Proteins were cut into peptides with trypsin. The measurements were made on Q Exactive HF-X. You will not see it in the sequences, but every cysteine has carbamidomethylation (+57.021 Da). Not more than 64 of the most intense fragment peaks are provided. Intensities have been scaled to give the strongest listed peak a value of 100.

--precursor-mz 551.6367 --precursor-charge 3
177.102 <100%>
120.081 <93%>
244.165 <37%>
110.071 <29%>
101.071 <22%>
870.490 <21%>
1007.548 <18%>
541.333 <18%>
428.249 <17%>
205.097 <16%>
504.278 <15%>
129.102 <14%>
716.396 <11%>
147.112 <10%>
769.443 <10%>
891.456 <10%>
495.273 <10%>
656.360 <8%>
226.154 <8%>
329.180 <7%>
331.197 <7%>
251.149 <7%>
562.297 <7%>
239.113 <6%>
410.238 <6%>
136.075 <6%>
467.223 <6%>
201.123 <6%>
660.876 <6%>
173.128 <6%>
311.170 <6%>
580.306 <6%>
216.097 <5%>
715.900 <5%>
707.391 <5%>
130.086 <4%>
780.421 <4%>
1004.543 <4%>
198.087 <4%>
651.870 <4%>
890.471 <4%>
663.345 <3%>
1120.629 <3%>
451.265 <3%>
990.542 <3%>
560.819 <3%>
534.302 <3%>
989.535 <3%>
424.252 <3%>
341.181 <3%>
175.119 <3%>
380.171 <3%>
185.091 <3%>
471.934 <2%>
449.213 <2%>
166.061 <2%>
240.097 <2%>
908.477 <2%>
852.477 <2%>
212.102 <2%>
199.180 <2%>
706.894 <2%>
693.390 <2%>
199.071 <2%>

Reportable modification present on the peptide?
The answer is no.

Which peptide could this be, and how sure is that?
GFQSLIHTLDLPSPK
Match probability: 99%
Other candidates: none

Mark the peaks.
mz,ion
147.11,y(1)
244.17,y(2)
331.20,y(3)
428.25,y(4)
541.33,y(5)
656.36,y(6)
769.44,y(7)
870.49,y(8)
1007.55,y(9)
504.28,y(9)++
1120.63,y(10)
560.82,y(10)++
660.88,y(12)++
205.10,b(2)
129.10,y(1)-H2O
130.09,y(1)-NH3
226.15,y(2)-H2O
410.24,y(4)-H2O
852.48,y(8)-H2O
989.54,y(9)-H2O
495.27,y(9)-H2O++
651.87,y(12)-H2O++
715.90,y(13)-H2O++
716.40,y(13)-NH3++
177.10,a(2)
173.13,internal SL-CO
185.09,internal PS
198.09,internal QS-H2O
201.12,internal SL
216.10,internal QS
239.11,internal HT
251.15,internal IH
311.17,internal QSL-H2O
329.18,internal QSL
451.27,internal SLIH
467.22,internal HTLD
101.07,imm(Q)
110.07,imm(H)
120.08,imm(F)
990.54,y(9)-H2O isotope

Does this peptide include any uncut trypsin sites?
None present.

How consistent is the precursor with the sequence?
Theoretical m/z = 551.6384, thus error = -3.1 ppm.